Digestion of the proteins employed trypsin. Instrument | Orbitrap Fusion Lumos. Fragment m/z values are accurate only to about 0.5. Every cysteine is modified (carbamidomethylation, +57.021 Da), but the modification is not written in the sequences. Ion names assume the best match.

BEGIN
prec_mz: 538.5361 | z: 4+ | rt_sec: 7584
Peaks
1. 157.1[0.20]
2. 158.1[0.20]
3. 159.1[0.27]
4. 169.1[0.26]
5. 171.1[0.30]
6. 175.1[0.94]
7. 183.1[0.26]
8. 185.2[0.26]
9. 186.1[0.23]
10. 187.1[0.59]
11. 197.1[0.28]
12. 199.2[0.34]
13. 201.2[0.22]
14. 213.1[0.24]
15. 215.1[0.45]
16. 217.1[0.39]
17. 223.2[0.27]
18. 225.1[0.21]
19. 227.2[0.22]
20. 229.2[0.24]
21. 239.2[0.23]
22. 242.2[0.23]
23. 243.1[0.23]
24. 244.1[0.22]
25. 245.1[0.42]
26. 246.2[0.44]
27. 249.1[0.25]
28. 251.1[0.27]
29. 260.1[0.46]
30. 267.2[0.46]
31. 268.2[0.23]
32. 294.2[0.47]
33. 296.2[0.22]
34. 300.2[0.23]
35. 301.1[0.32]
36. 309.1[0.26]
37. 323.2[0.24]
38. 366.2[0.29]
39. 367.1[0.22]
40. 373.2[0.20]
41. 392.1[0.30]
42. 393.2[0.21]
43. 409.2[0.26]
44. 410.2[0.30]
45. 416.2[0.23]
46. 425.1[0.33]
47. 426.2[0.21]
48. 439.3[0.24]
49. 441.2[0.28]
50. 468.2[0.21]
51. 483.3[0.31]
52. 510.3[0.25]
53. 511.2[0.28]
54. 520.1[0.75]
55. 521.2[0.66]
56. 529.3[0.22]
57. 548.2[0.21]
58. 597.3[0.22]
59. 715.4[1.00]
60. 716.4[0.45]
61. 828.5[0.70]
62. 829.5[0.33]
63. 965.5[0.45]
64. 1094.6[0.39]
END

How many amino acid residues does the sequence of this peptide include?
Residues: 19.

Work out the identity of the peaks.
{"y1": 175.1, "y3": 416.2, "y6": 715.4, "y7": 828.5, "y8": 965.5, "y8++": 483.3, "y9": 1094.6, "y9++": 548.2, "y10++": 597.3, "b2": 260.1, "b3": 373.2, "y1-H2O": 157.1, "b2-H2O": 242.2, "b2-NH3": 243.1, "y4 or b10++": 529.3, "y6 M+1": 716.4, "y7 M+1": 829.5}

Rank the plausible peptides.
MQLGENADVVEHLGELLKR - firm, 99%

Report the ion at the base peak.
Ion y6 is the peak at m/z 715.4: the last 6 residues (GELLKR), charge 1+.